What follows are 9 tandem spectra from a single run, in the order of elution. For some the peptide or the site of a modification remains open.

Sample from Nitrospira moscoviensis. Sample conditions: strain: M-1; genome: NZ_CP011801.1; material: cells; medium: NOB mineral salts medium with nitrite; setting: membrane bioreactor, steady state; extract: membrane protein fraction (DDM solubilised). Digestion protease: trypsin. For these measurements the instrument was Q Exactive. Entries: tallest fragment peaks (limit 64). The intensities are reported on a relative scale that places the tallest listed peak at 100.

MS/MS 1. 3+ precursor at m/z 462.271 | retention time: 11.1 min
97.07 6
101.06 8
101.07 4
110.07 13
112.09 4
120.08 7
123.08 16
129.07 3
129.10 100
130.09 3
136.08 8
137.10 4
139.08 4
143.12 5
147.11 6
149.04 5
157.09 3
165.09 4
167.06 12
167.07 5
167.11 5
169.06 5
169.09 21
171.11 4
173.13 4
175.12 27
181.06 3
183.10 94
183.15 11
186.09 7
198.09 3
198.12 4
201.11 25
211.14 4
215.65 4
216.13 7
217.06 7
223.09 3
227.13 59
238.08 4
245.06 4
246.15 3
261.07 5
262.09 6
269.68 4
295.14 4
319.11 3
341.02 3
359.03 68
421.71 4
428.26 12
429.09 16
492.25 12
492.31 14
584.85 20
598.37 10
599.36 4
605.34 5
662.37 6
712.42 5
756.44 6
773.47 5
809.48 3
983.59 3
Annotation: no ion series assigned
Best match: none found
Observed mass: 1383.791 Da

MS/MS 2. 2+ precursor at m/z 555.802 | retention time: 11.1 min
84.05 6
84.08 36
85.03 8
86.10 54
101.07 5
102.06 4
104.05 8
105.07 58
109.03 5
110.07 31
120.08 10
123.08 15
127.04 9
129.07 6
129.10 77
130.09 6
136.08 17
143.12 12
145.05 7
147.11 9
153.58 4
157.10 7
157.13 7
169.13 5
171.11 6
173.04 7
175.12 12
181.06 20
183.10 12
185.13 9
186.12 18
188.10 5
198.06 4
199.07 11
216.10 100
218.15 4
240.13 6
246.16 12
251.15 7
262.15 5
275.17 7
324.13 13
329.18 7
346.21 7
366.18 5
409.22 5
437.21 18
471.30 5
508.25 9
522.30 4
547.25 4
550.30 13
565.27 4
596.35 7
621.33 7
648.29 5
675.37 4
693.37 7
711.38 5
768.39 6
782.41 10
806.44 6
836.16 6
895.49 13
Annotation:
| m/z | ion |
|---|---|
| 218.15 | y2 +KA |
| 275.17 | y3 +G |
| 346.21 | y4 +A |
| 596.35 | y6 +HL |
| 711.38 | y7 +D |
| 782.41 | y8 +A |
| 895.49 | y9 +I |
| 216.10 | b2 +SQ |
| 329.18 | b3 +I |
| 693.37 | y7-H2O |
| 199.07 | b2-NH3 |
| 188.10 | a2 |
| 324.13 | internal ADH |
| 437.21 | internal IADH |
| 84.05 | Imm-Q-NH3 |
| 84.08 | Imm-K-NH3 |
| 86.10 | Imm-L/I |
| 101.07 | Imm-Q |
| 110.07 | Imm-H |
Best match: SQIADHLAGKA, 0.99
Modified residues: none; Explained intensity: 42%; Protein match: Viral histone-like protein (hupB, A0A0K2GIF8); Protein's organism: Nitrospira moscoviensis; Observed mass: 1109.589 Da

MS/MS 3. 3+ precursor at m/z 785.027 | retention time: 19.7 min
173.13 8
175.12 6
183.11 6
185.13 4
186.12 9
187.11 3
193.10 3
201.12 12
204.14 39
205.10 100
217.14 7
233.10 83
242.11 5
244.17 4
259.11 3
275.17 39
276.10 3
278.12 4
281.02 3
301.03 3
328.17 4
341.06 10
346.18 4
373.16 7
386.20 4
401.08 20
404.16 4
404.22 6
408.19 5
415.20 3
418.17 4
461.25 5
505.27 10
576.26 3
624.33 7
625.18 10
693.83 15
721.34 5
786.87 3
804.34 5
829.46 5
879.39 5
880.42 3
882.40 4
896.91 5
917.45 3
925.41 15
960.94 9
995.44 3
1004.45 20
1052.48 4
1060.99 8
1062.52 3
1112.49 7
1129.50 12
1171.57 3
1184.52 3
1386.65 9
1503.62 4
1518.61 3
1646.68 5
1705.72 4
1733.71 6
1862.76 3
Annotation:
| m/z | ion |
|---|---|
| 204.14 | y2 +GK |
| 275.17 | y3 +A |
| 404.22 | y4 +E |
| 505.27 | y5 +T |
| 804.34 | y8 +SN[Ammonia-loss]D |
| 1129.50 | y11 +PVE |
| 1386.65 | y13 +TR |
| 693.83 | y13²⁺ |
| 786.87 | y15²⁺ +AD |
| 896.91 | y17²⁺ +GY |
| 925.41 | y18²⁺ +G |
| 960.94 | y19²⁺ +A |
| 1004.45 | y20²⁺ +S |
| 1060.99 | y21²⁺ +I |
| 233.10 | b2 +TM |
| 346.18 | b3 +I |
| 186.12 | y2-H2O |
| 187.11 | y2-NH3 |
| 386.20 | y4-H2O |
| 1112.49 | y11-NH3 |
| 995.44 | y20-H2O²⁺ |
| 1052.48 | y21-NH3²⁺ |
| 328.17 | b3-H2O |
| 415.20 | b4-H2O |
| 205.10 | a2 |
| 173.13 | internal IS-CO |
| 183.11 | internal IS-H2O |
| 201.12 | internal IS |
| 278.12 | internal GGY |
Best match: TMISAGGYADTRPVESN[Ammonia-loss]DTEAGK, 0.70
Observed mass: 2352.059 Da

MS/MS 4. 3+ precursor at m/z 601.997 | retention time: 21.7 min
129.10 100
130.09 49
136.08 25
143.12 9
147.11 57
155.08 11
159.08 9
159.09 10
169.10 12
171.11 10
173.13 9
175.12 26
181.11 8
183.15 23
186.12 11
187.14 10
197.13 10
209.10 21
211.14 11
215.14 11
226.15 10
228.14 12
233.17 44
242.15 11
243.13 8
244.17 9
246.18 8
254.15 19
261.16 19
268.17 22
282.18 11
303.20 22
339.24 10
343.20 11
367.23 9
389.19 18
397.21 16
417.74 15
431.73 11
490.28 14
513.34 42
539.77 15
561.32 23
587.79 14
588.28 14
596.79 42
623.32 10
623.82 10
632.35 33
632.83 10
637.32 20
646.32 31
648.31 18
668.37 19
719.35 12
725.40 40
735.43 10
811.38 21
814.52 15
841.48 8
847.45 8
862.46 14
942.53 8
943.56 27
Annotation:
| m/z | ion |
|---|---|
| 147.11 | y1 +K |
| 246.18 | y2 +V |
| 303.20 | y3 +G |
| 513.34 | y5 +PI |
| 841.48 | y8 +DNV |
| 942.53 | y9 +T |
| 668.37 | b5 |
| 725.40 | b6 +G |
| 862.46 | b7 +H |
| 431.73 | b7²⁺ |
| 539.77 | b9²⁺ +TD |
| 596.79 | b10²⁺ +N |
| 646.32 | b11²⁺ +V |
| 129.10 | y1-H2O |
| 130.09 | y1-NH3 |
| 587.79 | b10-H2O²⁺ |
| 588.28 | b10-NH3²⁺ |
| 637.32 | b11-H2O²⁺ |
| 242.15 | a2 |
| 268.17 | internal PIG |
| 367.23 | internal VPIG |
Best match: [Formyl]-QIRIEGHTDNVPIGVK, 0.80
Observed mass: 1802.969 Da

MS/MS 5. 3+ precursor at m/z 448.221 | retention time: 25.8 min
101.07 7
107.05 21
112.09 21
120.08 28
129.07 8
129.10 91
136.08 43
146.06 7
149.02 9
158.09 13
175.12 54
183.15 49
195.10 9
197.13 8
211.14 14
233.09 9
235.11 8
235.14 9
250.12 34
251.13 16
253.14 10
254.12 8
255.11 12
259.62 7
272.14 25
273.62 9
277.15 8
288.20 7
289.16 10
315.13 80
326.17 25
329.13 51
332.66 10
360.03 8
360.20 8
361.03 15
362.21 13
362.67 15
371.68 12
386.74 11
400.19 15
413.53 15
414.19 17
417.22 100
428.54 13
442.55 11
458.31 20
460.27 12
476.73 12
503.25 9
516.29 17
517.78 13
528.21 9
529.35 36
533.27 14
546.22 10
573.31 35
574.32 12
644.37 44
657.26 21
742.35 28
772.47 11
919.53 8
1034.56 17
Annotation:
| m/z | ion |
|---|---|
| 175.12 | y1 +R |
| 289.16 | y2 +N |
| 360.20 | y3 +A |
| 417.22 | y4 +G |
| 516.29 | y5 +V |
| 573.31 | y6 +G |
| 476.73 | y9²⁺ +VE[Cation:Ca]L |
| 533.27 | y10²⁺ +L |
| 657.26 | b5 |
| 158.09 | y1-NH3 |
| 272.14 | y2-NH3 |
| 400.19 | y4-NH3 |
| 250.12 | a2 |
| 442.55 | precursor-NH3³⁺ |
| 112.09 | Imm-R-NH3 |
| 136.08 | Imm-Y |
Best match: NYLVELGVGANR, carrying a calcium ion in place of two protons (+37.947 Da) at an undetermined site, 0.90
Protein match: Peptidoglycan-associated protein (pal, A0A0K2GHI3); Protein's organism: Nitrospira moscoviensis; Observed mass: 1341.641 Da

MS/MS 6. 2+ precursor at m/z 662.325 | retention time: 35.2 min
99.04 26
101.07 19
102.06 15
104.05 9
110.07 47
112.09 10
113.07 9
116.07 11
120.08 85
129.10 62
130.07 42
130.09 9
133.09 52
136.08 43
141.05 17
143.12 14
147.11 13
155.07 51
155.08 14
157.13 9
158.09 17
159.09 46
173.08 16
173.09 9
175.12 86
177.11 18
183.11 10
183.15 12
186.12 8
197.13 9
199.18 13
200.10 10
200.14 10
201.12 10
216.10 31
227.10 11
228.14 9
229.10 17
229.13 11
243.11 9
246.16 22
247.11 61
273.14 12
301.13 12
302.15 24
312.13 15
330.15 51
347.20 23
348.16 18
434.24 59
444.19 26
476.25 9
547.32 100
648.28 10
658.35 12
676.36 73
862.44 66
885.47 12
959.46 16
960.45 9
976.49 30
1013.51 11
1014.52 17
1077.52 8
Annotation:
| m/z | ion |
|---|---|
| 175.12 | y1 +R |
| 246.16 | y2 +A |
| 347.20 | y3 +T |
| 434.24 | y4 +S |
| 547.32 | y5 +L |
| 676.36 | y6 +E |
| 862.44 | y7 +W |
| 976.49 | y8 +N |
| 247.11 | b2 +[Formyl]-FA |
| 348.16 | b3 +T |
| 648.28 | b5 +NW |
| 158.09 | y1-NH3 |
| 229.13 | y2-NH3 |
| 658.35 | y6-H2O |
| 959.46 | y8-NH3 |
| 229.10 | b2-H2O |
| 330.15 | b3-H2O |
| 444.19 | b4-H2O |
| 155.08 | internal AT-H2O |
| 173.09 | internal AT |
| 183.11 | internal LS-H2O |
| 201.12 | internal LS |
| 216.10 | internal TN |
| 273.14 | internal NW-CO |
| 301.13 | internal NW |
| 102.06 | Imm-E |
| 112.09 | Imm-R-NH3 |
| 120.08 | Imm-F |
| 159.09 | Imm-W |
Best match: [Formyl]-FATNWELSTAR, 0.90
Modified residues: formylation on the N-terminus; Explained intensity: 59%; Protein match: OmpA-like domain-containing protein (NITMOv2_2507, A0A0K2GD97); Protein's organism: Nitrospira moscoviensis; Observed mass: 1322.635 Da

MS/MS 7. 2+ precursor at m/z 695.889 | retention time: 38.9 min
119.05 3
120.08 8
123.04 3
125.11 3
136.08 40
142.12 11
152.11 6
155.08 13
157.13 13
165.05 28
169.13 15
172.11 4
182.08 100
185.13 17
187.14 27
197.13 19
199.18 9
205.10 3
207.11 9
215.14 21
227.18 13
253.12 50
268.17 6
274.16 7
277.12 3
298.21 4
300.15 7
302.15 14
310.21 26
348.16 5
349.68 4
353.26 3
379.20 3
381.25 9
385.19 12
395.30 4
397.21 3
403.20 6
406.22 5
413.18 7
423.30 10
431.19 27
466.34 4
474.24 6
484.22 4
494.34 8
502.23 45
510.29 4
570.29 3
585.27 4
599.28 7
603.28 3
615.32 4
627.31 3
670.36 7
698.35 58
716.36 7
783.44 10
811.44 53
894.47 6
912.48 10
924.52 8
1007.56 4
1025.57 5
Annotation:
| m/z | ion |
|---|---|
| 182.08 | y1 +Y |
| 253.12 | y2 +A |
| 215.14 | b2 +LT |
| 716.36 | b7 |
| 912.48 | b9 +PV |
| 1025.57 | b10 +L |
| 197.13 | b2-H2O |
| 627.31 | b6-H2O |
| 698.35 | b7-H2O |
| 894.47 | b9-H2O |
| 1007.56 | b10-H2O |
| 187.14 | a2 |
| 155.08 | internal PG |
| 157.13 | internal LA-CO |
| 185.13 | internal LA |
| 199.18 | internal LL-CO |
| 205.10 | internal GF |
| 227.18 | internal LL |
| 268.17 | internal APV |
| 277.12 | internal FE |
| 298.21 | internal LLA |
| 302.15 | internal PGF |
| 310.21 | internal PVL |
| 348.16 | internal FEA |
| 381.25 | internal APVL |
| 397.21 | internal EAPV |
| 403.20 | internal TPGF |
| 423.30 | internal PVLL |
| 431.19 | internal PGFE |
| 494.34 | internal PVLLA |
| 502.23 | internal PGFEA |
| 599.28 | internal PGFEAP |
| 120.08 | Imm-F |
| 136.08 | Imm-Y |
Best match: LTPGFEAPVLLAY, 0.99
Modified residues: none; Explained intensity: 71%; Protein match: Glutamine synthetase (glnA, A0A0K2G9R8); Protein's organism: Nitrospira moscoviensis; Observed mass: 1389.763 Da

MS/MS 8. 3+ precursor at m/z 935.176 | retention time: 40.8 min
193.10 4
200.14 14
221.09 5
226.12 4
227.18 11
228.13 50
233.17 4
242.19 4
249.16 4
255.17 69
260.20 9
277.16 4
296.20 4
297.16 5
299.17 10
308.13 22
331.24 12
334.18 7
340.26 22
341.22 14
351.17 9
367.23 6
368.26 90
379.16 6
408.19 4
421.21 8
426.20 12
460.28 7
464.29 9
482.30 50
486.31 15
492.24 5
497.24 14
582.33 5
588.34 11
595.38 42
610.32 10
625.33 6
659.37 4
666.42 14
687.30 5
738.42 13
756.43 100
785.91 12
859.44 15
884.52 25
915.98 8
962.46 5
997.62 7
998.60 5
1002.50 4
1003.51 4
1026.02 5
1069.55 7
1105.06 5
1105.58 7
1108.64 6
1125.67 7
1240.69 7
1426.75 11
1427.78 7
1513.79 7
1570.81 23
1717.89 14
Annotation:
| m/z | ion |
|---|---|
| 260.20 | y2 +LK |
| 331.24 | y3 +A |
| 460.28 | y4 +E |
| 588.34 | y6 +GA |
| 659.37 | y7 +A |
| 756.43 | y8 +P |
| 884.52 | y9 +K |
| 1125.67 | y11 +QL |
| 1240.69 | y12 +D |
| 1426.75 | y14 +GE |
| 1513.79 | y15 +S |
| 1570.81 | y16 +G |
| 785.91 | y16²⁺ |
| 1717.89 | y17 +F |
| 859.44 | y17²⁺ |
| 915.98 | y18²⁺ +L |
| 1026.02 | y20²⁺ +GY |
| 1069.55 | y21²⁺ +S |
| 1105.06 | y22²⁺ +A |
| 255.17 | b2 +[Formyl]-LL |
| 368.26 | b3 +I |
| 482.30 | b4 +N |
| 595.38 | b5 +L |
| 666.42 | b6 +A |
| 242.19 | y2-H2O |
| 738.42 | y8-H2O |
| 1108.64 | y11-NH3 |
| 464.29 | b4-H2O |
| 227.18 | a2 |
| 340.26 | a3 |
| 193.10 | internal GY-CO |
| 200.14 | internal IN-CO |
| 221.09 | internal GY |
| 226.12 | internal PAG |
| 228.13 | internal IN |
| 249.16 | internal YL-CO |
| 277.16 | internal YL |
| 297.16 | internal PAGA |
| 299.17 | internal NLA |
| 308.13 | internal SGY |
| 334.18 | internal GYL |
| 341.22 | internal LIN |
| 379.16 | internal ASGY |
| 421.21 | internal SGYL |
| 426.20 | internal PAGAE |
| 497.24 | internal PAGAEA |
Best match: [Formyl]-LLINLASGYLFGSGEDQLKPAGAEALK, 0.90
Modified residues: formylation on the N-terminus; Explained intensity: 88%; Protein match: Putative Outer membrane protein, OmpA/MotB family (NITMOv2_0198, A0A0K2G6R5); Protein's organism: Nitrospira moscoviensis; Observed mass: 2802.506 Da

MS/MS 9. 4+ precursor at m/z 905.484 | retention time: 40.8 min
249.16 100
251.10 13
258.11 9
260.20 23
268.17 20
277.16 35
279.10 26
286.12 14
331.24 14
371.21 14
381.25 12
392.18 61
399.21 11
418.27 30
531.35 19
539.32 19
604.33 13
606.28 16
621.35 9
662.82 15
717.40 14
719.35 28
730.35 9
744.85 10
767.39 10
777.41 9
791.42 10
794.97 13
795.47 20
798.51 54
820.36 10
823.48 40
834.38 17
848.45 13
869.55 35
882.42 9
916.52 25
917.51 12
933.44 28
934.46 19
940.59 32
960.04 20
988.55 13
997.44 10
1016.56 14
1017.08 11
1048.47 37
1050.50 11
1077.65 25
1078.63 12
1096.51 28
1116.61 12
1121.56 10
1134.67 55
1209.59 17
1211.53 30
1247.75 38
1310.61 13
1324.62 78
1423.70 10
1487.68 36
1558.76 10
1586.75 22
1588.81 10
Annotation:
| m/z | ion |
|---|---|
| 260.20 | y2 +IK |
| 331.24 | y3 +A |
| 418.27 | y4 +S |
| 531.35 | y5 +I |
| 798.51 | y8 +PAV |
| 869.55 | y9 +A |
| 940.59 | y10 +A |
| 1077.65 | y11 +H |
| 539.32 | y11²⁺ |
| 1134.67 | y12 +G |
| 1247.75 | y13 +L |
| 794.97 | y16²⁺ +PMI |
| 823.48 | y17²⁺ +G |
| 916.52 | y18²⁺ +W |
| 960.04 | y19²⁺ +S |
| 1016.56 | y20²⁺ +L |
| 277.16 | b2 +LY |
| 392.18 | b3 +D |
| 606.28 | b5 +VD |
| 933.44 | b8 +GNR |
| 1096.51 | b9 +Y |
| 1209.59 | b10 +L |
| 1324.62 | b11 +D |
| 662.82 | b11²⁺ |
| 1487.68 | b12 +Y |
| 1586.75 | b13 +V |
| 249.16 | a2 |
| 1558.76 | a13 |
| 251.10 | internal YD-CO |
| 268.17 | internal PAV |
| 279.10 | internal YD |
| 286.12 | internal GPM |
| 381.25 | internal PAVI |
| 399.21 | internal GPMI |
| 795.47 | y16²⁺ M+1 |
Best match: LYDVDGNRYLDYVLSWGPMILGHAAPAVISAIK via the M+1 peak, 0.99
Modified residues: none; Explained intensity: 72%; Protein match: Glutamate-1-semialdehyde 2,1-aminomutase (hemL, A0A0K2GJ57); Protein's organism: Nitrospira moscoviensis; Observed mass: 3617.907 Da (M+1 peak)